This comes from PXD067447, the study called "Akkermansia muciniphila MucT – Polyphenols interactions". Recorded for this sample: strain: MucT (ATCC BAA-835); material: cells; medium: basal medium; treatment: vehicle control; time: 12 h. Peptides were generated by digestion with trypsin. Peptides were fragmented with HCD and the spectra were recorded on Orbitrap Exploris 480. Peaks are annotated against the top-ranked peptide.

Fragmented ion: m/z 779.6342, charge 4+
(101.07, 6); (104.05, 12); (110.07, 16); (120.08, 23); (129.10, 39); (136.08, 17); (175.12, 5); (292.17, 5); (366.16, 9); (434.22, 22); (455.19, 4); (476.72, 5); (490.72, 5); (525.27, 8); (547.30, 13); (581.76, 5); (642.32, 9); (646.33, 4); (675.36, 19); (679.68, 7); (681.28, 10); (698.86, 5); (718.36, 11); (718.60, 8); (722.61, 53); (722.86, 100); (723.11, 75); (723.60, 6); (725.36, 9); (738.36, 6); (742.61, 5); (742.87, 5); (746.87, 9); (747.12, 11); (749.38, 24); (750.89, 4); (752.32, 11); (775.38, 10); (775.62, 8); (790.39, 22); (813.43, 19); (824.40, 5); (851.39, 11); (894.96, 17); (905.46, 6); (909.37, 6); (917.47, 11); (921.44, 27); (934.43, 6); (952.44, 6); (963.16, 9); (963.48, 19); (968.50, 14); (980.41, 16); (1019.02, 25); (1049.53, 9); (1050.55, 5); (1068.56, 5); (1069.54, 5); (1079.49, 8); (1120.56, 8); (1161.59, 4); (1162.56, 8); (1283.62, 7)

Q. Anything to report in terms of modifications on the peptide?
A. No.

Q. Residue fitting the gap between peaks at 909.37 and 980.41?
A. It works out to 71.04, which fits alanine (A) (residue mass 71.04).

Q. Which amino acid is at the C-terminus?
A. Arginine [R].

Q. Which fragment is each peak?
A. 175.12 is y1 +R; 434.22 is y4 +GMA; 547.30 is y5 +L; 675.36 is y6 +Q; 790.39 is y7 +D; 921.44 is y8 +M; 1049.53 is y9 +K; 525.27 is y9++; 1120.56 is y10 +A; 1283.62 is y11 +Y; 642.32 is y11++; 698.86 is y12++ +L; 749.38 is y13++ +T; 813.43 is y14++ +K; 894.96 is y15++ +Y; 968.50 is y16++ +F; 1019.02 is y17++ +T; 679.68 is y17+++; 1068.56 is y18++ +V; 1161.59 is y20++ +DA; 917.47 is y24+++; 722.61 is y25++++ +H; 746.87 is y26++++ +P; 366.16 is b3 +MPH; 681.28 is b6 +GEE; 909.37 is b8 +LD; 455.19 is b8++; 980.41 is b9 +A; 490.72 is b9++; 1079.49 is b10 +V; 581.76 is b11-H2O++; 851.39 is b15-H2O++; 775.38 is p-NH3++++; 292.17 is internal-YK; 101.07 is imm(Q); 104.05 is imm(M); 110.07 is imm(H); 120.08 is imm(F); 136.08 is imm(Y); 722.86 is y25++++ iso1; 723.11 is y25++++ iso2; 747.12 is y26++++ iso1

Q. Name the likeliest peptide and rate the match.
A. MPHGEELDAVTFYKTLYAKMDQLGMAR
Certainty: almost certain, 99%